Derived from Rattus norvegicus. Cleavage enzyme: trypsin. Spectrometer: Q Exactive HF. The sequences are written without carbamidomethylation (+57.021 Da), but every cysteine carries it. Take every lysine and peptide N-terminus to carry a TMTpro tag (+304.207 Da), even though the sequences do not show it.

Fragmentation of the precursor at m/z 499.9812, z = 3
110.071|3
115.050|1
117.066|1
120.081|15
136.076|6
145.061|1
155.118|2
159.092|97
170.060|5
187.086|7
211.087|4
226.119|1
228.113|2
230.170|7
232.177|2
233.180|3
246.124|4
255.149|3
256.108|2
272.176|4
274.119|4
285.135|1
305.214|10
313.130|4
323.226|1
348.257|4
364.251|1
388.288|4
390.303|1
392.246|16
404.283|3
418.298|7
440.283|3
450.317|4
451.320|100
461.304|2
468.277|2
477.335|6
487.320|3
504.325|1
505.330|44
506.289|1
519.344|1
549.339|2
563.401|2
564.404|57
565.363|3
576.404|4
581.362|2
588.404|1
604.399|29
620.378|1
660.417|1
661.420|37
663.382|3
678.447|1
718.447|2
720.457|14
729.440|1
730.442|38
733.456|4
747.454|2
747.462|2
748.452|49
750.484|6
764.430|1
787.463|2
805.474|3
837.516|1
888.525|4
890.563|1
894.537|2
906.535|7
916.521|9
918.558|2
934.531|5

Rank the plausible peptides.
SLVGSWLK
ID confidence: 99%
Alternatives: nothing close

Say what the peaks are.
451.32,y1
159.09,imm(W)
564.40,y2
748.45,b5
505.33,b2
730.44,b5-H2O
661.42,b4
604.40,b3
392.25,b1
720.46,a5
305.21,cleaved tag
916.52,b6-H2O
906.54,a6
750.48,y3
477.34,a2
934.53,b6
576.40,a3
733.46,y3-NH3
246.12,internal-SW-CO
274.12,internal-SW
487.32,b2-H2O
894.54,y5
256.11,internal-SW-H2O
145.06,internal-GS
364.25,a1
837.52,y4
117.07,internal-GS-CO